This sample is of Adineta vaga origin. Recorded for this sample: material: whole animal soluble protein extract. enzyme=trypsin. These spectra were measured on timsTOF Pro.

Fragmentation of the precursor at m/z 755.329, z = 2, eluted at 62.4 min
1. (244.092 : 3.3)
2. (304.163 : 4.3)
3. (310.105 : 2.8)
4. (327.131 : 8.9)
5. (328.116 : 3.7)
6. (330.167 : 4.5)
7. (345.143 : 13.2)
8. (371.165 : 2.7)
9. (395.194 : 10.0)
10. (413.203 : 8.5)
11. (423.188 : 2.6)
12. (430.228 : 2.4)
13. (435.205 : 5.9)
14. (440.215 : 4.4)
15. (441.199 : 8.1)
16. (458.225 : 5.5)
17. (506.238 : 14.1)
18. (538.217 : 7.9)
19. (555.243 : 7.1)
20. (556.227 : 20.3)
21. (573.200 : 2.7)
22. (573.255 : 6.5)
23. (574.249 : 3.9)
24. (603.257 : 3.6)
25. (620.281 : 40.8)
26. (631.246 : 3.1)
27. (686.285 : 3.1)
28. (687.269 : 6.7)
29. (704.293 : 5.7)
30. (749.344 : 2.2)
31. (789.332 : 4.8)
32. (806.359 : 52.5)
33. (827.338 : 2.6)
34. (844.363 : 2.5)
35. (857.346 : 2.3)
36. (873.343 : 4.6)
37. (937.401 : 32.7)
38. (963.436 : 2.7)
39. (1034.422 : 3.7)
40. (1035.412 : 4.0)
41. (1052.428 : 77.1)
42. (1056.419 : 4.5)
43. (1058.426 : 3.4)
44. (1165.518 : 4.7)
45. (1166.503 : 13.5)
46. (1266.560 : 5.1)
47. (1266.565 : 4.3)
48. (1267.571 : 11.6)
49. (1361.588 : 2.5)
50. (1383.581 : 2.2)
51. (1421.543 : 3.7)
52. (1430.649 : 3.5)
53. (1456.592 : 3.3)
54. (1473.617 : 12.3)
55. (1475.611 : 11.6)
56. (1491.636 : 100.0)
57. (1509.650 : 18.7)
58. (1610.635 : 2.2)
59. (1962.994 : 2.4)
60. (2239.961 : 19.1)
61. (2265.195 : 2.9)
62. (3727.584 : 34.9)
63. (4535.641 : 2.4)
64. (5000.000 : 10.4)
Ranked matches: {"QDTIDMWNAMER": 0.99}
Elemental formula: C62H96N18O22S2; Monoisotopic mass: 1508.6388 Da; Share of listed intensity explained: 56%; Backbone bonds with an ion: 9 of 11; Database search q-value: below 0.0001; Source protein: Di-N-acetylchitobiase (XAT740_LOCUS24179, A0A814X385); Residues: 357-368; Order not fixed by the main ion series: Q1-D2, E11-R12
Identified fragments: 304.163 is y2 | 435.205 is y3 | 506.238 is y4 | 620.281 is y5 | 806.359 is y6 | 937.401 is y7 | 1052.428 is y8 | 1165.518 is y9 | 1266.560 is y10 | 244.092 is b2 | 345.143 is b3 | 458.225 is b4 | 573.255 is b5 | 704.293 is b6 | 603.257 is y5-NH3 | 789.332 is y6-NH3 | 1034.422 is y8-H2O | 1035.412 is y8-NH3 | 574.249 is y9-H2O++ | 327.131 is b3-H2O | 328.116 is b3-NH3 | 440.215 is b4-H2O | 441.199 is b4-NH3 | 555.243 is b5-H2O | 556.227 is b5-NH3 | 686.285 is b6-H2O | 687.269 is b6-NH3 | 873.343 is b7-NH3 | 1058.426 is b9-NH3 | 430.228 is a4 | 1509.650 is precursor | 330.167 is int DTI